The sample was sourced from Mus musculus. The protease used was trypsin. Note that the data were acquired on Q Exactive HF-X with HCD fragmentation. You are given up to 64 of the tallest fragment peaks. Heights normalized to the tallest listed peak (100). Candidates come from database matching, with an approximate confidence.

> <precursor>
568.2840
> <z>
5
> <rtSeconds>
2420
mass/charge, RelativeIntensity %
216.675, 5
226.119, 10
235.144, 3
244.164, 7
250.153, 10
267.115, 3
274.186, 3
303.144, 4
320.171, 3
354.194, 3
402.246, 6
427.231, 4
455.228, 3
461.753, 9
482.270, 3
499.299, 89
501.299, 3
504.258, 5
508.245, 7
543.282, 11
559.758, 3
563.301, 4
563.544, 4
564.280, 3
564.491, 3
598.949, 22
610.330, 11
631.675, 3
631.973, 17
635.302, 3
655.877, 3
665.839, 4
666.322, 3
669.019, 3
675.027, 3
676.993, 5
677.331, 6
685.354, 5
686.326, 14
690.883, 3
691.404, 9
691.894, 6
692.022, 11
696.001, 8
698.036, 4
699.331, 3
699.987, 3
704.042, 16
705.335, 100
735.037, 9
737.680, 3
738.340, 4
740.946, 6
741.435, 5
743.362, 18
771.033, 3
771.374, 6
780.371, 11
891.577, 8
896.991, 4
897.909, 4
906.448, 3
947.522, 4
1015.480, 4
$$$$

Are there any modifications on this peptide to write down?
No modification to report.

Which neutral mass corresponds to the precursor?
The neutral mass is 2836.384 Da, from (m/z − 1.00728) × 5.

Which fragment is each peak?
274.186	y2 +VR
402.246	y3 +Q
499.299	y4 +P
250.153	y4²⁺
692.022	y18³⁺
735.037	y19³⁺ +E
320.171	b2 +YR
504.258	b4 +PS
635.302	b5 +M
897.909	b15²⁺
598.949	b15³⁺
631.973	b16³⁺ +V
686.326	b17³⁺ +Y
705.335	b18³⁺ +G
737.680	b19³⁺ +P
780.371	b20³⁺ +Q
482.270	y4-NH3
610.330	y5-NH3
354.194	y6-NH3²⁺
303.144	b2-NH3
226.119	int(PQ)

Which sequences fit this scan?
- YRPSMEGYRAPSRQDVYGPQPQVR [very high]

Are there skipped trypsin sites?
2 in total, after R9 and R13.

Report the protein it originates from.
Catenin delta-1 (Ctnnd1, P30999), residues 241 to 264; number of other genes with the same peptide: 1.